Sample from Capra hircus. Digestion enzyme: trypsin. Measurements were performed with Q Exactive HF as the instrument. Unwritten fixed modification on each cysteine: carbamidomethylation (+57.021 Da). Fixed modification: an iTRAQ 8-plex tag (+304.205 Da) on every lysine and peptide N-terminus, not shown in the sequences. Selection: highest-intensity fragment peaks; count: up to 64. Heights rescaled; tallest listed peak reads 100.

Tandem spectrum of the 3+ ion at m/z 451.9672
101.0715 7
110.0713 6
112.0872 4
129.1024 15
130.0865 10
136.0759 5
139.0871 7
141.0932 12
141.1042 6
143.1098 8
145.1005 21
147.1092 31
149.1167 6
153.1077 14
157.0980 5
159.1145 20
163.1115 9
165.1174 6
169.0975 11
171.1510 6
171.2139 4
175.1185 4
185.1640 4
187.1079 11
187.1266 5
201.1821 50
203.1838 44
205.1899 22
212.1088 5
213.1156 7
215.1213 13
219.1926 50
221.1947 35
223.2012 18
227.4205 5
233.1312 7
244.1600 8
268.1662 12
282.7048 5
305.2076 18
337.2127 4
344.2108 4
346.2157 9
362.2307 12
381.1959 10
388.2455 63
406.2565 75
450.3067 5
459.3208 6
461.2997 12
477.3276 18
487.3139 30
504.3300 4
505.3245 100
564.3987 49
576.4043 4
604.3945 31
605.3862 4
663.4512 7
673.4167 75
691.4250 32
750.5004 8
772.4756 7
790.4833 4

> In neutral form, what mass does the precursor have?
That works out to 1352.880 Da: (m/z − 1.00728) × 3.

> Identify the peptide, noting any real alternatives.
TVVSVLK [90%]

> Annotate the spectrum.
y2 564.40
y2++ 282.70
y4 750.50
b1 406.26
b2 505.32
b3 604.39
b4 691.43
b5 790.48
b2-H2O 487.31
b4-H2O 673.42
b5-H2O 772.48
a2 477.33
a3 576.40

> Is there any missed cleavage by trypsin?
There are none.

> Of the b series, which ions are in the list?
b1, b2, b3, b4 and b5.